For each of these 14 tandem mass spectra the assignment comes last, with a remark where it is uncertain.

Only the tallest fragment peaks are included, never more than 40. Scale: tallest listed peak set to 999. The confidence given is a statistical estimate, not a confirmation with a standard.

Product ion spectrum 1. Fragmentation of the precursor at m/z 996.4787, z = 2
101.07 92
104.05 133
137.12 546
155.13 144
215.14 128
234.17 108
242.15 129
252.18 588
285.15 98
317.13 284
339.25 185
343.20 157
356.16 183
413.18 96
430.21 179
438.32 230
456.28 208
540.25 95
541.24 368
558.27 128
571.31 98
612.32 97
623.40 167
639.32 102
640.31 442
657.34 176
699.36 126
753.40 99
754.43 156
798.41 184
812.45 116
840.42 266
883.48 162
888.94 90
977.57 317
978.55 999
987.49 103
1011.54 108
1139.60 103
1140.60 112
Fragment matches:
- y1, 155.13
- y2, 252.18
- y1-18, 137.12
- y2-18, 234.17
- a2, 215.14
- precursor-18^2+, 987.49
- Q immonium, 101.07
- M immonium, 104.05
Interpretation: EISNNDK[Label:13C(6)15N(2)]LQDDSEMLPK[Label:13C(6)15N(2)] [45%]; alternatively something else [55%]

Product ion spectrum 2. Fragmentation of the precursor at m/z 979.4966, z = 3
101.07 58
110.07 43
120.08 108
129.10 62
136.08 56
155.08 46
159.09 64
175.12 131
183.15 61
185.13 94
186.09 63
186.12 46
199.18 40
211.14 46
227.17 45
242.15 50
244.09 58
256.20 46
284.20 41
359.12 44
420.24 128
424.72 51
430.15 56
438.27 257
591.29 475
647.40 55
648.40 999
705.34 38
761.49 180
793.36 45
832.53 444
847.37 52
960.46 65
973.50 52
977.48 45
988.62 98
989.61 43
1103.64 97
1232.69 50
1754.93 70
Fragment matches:
- y1, 185.13
- y2, 284.20
- y4, 438.27
- y6, 648.40
- y7, 761.49
- y8, 832.53
- y10, 988.62
- y11, 1103.64
- y12, 1232.69
- b7, 793.36
- b9, 977.48
- b8-17, 847.37
- b9-17, 960.46
- precursor-18^3+, 973.50
- int(PG), 155.08
- int(IP-28), 183.15
- int(GQ), 186.09
- int(LI-28), 199.18
- int(IP), 211.14
- int(LI), 227.17
- int(DQ), 244.09
- int(DQD), 359.12
- Q immonium, 101.07
- F immonium, 120.08
Interpretation: MTEFGNLALIDQDAGQEDGVAIPLPGVR[Label:13C(6)15N(4)] [90%]

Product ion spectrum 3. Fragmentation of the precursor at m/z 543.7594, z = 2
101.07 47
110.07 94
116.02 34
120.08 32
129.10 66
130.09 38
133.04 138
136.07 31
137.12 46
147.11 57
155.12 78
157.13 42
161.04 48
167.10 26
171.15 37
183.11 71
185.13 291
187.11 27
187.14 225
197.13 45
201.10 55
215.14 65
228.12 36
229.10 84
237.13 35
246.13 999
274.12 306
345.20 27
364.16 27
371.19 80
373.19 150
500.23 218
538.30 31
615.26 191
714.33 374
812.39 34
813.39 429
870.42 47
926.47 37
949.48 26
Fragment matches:
- y1, 185.13
- y3, 371.19
- y4, 500.23
- y5, 615.26
- y6, 714.33
- y7, 813.39
- y8, 926.47
- b2, 274.12
- b3, 373.19
- a1, 133.04
- a2, 246.13
- a3, 345.20
Interpretation: C[Carbamidomethyl]LVVDEADR[Label:13C(6)15N(4)] [99%]

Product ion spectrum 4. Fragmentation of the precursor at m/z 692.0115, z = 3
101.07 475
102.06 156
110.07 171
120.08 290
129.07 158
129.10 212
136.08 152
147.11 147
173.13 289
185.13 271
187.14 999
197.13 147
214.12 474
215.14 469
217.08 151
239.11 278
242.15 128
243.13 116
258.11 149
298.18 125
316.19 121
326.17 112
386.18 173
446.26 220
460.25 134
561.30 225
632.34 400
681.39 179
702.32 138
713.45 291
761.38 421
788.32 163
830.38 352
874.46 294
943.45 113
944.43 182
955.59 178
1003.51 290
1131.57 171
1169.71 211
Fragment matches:
- y1, 185.13
- y3, 460.25
- y4, 561.30
- y5, 632.34
- y6, 761.38
- y7, 874.46
- y8, 1003.51
- y9, 1131.57
- b2, 239.11
- b3, 386.18
- b6, 702.32
- b7, 830.38
- b8, 943.45
- Q immonium, 101.07
- E immonium, 102.06
- H immonium, 110.07
- F immonium, 120.08
Interpretation: THFTSQQLQELEATFQR[Label:13C(6)15N(4)] [99%]

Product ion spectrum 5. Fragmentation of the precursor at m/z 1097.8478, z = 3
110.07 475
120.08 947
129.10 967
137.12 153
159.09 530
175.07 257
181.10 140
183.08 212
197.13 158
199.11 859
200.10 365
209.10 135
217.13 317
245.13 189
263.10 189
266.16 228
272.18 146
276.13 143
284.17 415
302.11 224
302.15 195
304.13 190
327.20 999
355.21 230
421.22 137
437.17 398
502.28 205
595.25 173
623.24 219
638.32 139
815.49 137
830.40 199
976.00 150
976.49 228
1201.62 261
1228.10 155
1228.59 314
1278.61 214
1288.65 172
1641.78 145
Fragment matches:
- y2, 284.17
- y3, 355.21
- y4, 502.28
- y7, 815.49
- y11, 1201.62
- y12, 1288.65
- y15, 1641.78
- y18^2+, 976.00
- y23^2+, 1228.10
- y24^2+, 1278.61
- b2, 175.07
- b4, 437.17
- b5, 623.24
- y1-18, 129.10
- y2-18, 266.16
- b3-18, 304.13
- a5, 595.25
- int(AH), 209.10
- int(FD), 263.10
- int(DW), 302.11
- H immonium, 110.07
- F immonium, 120.08
- W immonium, 159.09
- y18^2+ iso1, 976.49
Interpretation: SSFDWLTGSSTD[Carbamidomethyl]PLVDHTSPSSDSLLFAHK [35%]; alternatively something else [65%]

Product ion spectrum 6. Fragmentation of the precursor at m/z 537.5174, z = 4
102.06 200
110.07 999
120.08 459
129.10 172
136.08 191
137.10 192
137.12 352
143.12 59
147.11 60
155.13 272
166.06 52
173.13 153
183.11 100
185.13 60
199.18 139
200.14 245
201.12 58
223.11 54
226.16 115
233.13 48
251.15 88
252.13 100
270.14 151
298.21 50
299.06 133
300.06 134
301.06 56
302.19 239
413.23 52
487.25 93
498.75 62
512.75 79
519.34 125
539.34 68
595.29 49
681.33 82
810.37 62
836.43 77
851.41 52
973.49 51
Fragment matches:
- y1, 155.13
- y2, 302.19
- y5, 681.33
- y6, 810.37
- y1-18, 137.12
- y3-18, 413.23
- a2, 200.14
- int(AL), 185.13
- int(LH), 251.15
- E immonium, 102.06
- H immonium, 110.07
- F immonium, 120.08
- Y immonium, 136.08
Interpretation: NLHC[Carbamidomethyl]ALR[Label:13C(6)15N(4)]PLDHESYEFK[Label:13C(6)15N(2)] [75%]; alternatively something else [25%]

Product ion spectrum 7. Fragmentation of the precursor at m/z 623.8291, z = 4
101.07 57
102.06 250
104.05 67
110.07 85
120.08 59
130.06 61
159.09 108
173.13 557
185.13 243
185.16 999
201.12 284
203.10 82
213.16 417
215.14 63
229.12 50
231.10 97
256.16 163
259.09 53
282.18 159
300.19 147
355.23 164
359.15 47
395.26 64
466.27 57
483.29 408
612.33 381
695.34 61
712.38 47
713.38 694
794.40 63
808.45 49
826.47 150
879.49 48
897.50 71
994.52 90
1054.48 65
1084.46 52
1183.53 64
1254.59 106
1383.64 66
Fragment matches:
- y1, 185.13
- y2, 256.16
- y3, 355.23
- y4, 483.29
- y5, 612.33
- y6, 713.38
- y7, 826.47
- y8, 897.50
- b2, 213.16
- b3, 300.19
- y4-17, 466.27
- y7-18, 808.45
- y8-18, 879.49
- b3-18, 282.18
- b4-18, 395.26
- a2, 185.16
- int(SI-28), 173.13
- int(SI), 201.12
- int(TE-28), 203.10
- int(LT), 215.14
- int(TE), 231.10
- int(EE), 259.09
- int(TEQ), 359.15
- Q immonium, 101.07
- E immonium, 102.06
- M immonium, 104.05
- H immonium, 110.07
Interpretation: LVSIVDSLHLEMEEALTEQVAR[Label:13C(6)15N(4)] [90%]

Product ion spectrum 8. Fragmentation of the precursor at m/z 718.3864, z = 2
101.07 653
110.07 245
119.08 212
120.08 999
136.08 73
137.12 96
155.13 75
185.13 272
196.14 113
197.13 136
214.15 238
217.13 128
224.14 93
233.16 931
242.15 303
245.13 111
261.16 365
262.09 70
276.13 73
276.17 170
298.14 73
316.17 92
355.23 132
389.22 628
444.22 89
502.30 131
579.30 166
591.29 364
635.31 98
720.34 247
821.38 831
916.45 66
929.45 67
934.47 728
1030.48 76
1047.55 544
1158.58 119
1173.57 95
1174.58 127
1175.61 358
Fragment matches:
- y1, 185.13
- y2, 316.17
- y3, 444.22
- y4, 591.29
- y5, 720.34
- y6, 821.38
- y7, 934.47
- y8, 1047.55
- y9, 1175.61
- b2, 261.16
- b3, 389.22
- b4, 502.30
- y9-17, 1158.58
- y9-18^2+, 579.30
- a2, 233.16
- int(IQ-28), 214.15
- int(IQ), 242.15
- int(FQ), 276.13
- int(IQL), 355.23
- Q immonium, 101.07
- F immonium, 120.08
Interpretation: FIQLLTEFQMR[Label:13C(6)15N(4)] [99%]

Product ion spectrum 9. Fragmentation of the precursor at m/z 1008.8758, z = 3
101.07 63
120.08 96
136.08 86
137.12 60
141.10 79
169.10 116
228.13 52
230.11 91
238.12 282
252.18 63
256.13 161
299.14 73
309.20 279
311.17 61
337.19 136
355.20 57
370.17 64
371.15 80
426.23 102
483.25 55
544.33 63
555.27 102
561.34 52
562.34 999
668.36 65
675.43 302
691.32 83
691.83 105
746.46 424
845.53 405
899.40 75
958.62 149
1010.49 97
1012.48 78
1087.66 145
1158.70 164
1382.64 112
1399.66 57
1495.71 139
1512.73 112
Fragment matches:
- y2, 252.18
- y3, 309.20
- y6, 562.34
- y7, 675.43
- y8, 746.46
- y9, 845.53
- y10, 958.62
- y11, 1087.66
- y11^2+, 544.33
- y12, 1158.70
- b2, 230.11
- b13, 1399.66
- b14, 1512.73
- y1-18, 137.12
- b3-18, 299.14
- b4-18, 370.17
- b4-17, 371.15
- b5-18, 483.25
- b13-17, 1382.64
- b13-18^2+, 691.32
- b14-17, 1495.71
- a1, 101.07
- int(PA-28), 141.10
- int(PA), 169.10
- int(PAS-18), 238.12
- int(PAS), 256.13
- int(PGVG), 311.17
- int(PASV), 355.20
- int(PASVA), 426.23
- int(PASVAE), 555.27
- Y immonium, 136.08
- b13-18^2+ iso1, 691.83
Interpretation: QTSAILQQHYGGDIPASVAELVALPGVGPK[Label:13C(6)15N(2)] [90%]

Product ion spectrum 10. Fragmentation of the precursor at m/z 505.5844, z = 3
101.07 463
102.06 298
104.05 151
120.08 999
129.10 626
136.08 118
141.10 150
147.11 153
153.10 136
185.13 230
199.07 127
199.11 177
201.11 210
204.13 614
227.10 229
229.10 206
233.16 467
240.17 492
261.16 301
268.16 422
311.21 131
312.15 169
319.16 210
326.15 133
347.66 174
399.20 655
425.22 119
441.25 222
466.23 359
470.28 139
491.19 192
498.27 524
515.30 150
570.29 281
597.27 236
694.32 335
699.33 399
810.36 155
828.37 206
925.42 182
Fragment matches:
- y1, 185.13
- y3, 441.25
- y4, 570.29
- y5, 699.33
- y6, 828.37
- y7, 925.42
- b2, 261.16
- y6-18, 810.36
- a2, 233.16
- Q immonium, 101.07
- E immonium, 102.06
- F immonium, 120.08
Interpretation: FLESLPEEEQQR[Label:13C(6)15N(4)] [99%]

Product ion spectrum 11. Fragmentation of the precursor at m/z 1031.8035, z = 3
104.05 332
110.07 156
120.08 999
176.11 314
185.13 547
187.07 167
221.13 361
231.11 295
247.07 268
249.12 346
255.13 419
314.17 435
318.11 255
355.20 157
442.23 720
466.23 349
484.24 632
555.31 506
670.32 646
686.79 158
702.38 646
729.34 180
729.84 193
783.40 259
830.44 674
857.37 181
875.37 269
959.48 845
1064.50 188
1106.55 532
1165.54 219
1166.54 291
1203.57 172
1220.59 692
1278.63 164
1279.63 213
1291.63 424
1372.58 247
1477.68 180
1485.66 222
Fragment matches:
- y1, 185.13
- y2, 314.17
- y3, 442.23
- y4, 555.31
- y5, 702.38
- y6, 830.44
- y7, 959.48
- y8, 1106.55
- y9, 1220.59
- y10, 1291.63
- y12, 1477.68
- b2, 249.12
- b7, 875.37
- b12, 1372.58
- b12^2+, 686.79
- b13, 1485.66
- y9-17, 1203.57
- b2-18, 231.11
- b7-18, 857.37
- a2, 221.13
- int(DA), 187.07
- int(MD), 247.07
- int(MDA), 318.11
- M immonium, 104.05
- H immonium, 110.07
- F immonium, 120.08
Interpretation: FTLDC[Carbamidomethyl]THPVEDGIMDAANFEQFLQER[Label:13C(6)15N(4)] [99%]

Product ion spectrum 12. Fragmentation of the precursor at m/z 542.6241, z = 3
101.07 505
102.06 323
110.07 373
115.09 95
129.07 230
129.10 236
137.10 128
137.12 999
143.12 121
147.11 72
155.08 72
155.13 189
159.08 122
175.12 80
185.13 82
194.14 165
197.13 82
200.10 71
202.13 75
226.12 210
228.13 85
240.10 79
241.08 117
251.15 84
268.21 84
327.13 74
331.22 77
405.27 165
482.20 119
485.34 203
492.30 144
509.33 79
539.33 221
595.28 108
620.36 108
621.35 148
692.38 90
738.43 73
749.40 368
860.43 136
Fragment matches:
- y1, 155.13
- y2, 268.21
- y3, 405.27
- y5, 621.35
- y6, 692.38
- b2, 194.14
- b6, 492.30
- b7, 620.36
- b8, 749.40
- y1-18, 137.12
- b5-18^2+, 202.13
- b9-17, 860.43
- int(GLG), 228.13
- Q immonium, 101.07
- E immonium, 102.06
- H immonium, 110.07
Interpretation: GK[Label:13C(6)15N(2)]GLGAQEQGATDHIK[Label:13C(6)15N(2)] [99%]

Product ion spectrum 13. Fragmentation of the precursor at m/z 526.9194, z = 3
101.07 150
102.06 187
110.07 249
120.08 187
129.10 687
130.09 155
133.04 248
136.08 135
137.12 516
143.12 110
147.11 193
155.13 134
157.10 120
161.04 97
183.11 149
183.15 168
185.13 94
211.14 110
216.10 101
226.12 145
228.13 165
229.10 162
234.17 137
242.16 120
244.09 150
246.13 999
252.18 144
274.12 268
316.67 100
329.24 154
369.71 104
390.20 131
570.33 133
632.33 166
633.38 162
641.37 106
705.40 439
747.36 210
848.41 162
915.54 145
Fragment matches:
- y1, 147.11
- y3, 390.20
- y5, 632.33
- y5^2+, 316.67
- y6, 747.36
- y7, 848.41
- b2, 274.12
- y1-18, 129.10
- y1-17, 130.09
- a1, 133.04
- a2, 246.13
- E immonium, 102.06
Interpretation: C[Carbamidomethyl]LLNETTN[Deamidated]NKNEK [98%]

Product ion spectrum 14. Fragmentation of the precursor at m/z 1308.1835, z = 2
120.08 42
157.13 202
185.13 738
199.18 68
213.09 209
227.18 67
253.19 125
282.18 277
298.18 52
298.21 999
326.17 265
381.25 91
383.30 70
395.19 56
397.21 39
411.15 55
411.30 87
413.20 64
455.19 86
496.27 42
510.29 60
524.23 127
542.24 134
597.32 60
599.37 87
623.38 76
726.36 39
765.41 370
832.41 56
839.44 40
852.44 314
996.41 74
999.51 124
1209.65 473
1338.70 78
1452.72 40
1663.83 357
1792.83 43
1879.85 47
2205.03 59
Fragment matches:
- y2, 282.18
- y3, 381.25
- y4, 510.29
- y5, 597.32
- y7, 765.41
- y8, 852.44
- y9, 999.51
- y11, 1209.65
- y12, 1338.70
- y13, 1452.72
- y15, 1663.83
- y15^2+, 832.41
- b2, 185.13
- b3, 298.21
- b4, 411.30
- b6, 623.38
- a2, 157.13
- a4, 383.30
- int(IL-28), 199.18
- int(PD), 213.09
- int(IL), 227.18
- int(LPD), 326.17
- int(PDLS), 413.20
- int(EPNN), 455.19
- int(PDLSE), 542.24
- F immonium, 120.08
Interpretation: AILLPDLSEPNNEPLFSPASEVPR[Label:13C(6)15N(4)] [99%]

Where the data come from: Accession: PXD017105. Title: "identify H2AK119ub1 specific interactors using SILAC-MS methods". The sample was sourced from Homo sapiens. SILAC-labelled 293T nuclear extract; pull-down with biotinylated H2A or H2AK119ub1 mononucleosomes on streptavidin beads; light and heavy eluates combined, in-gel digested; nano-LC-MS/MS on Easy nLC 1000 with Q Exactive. Sample details: strain: HEK293T; material: nuclear extract pull-down; extract: mononucleosome pull-down, in-gel digest; bait: H2AK119ub1 mononucleosome and unmodified H2A mononucleosome mixed. Cleaved with trypsin. Instrument and fragmentation method: Q Exactive, HCD.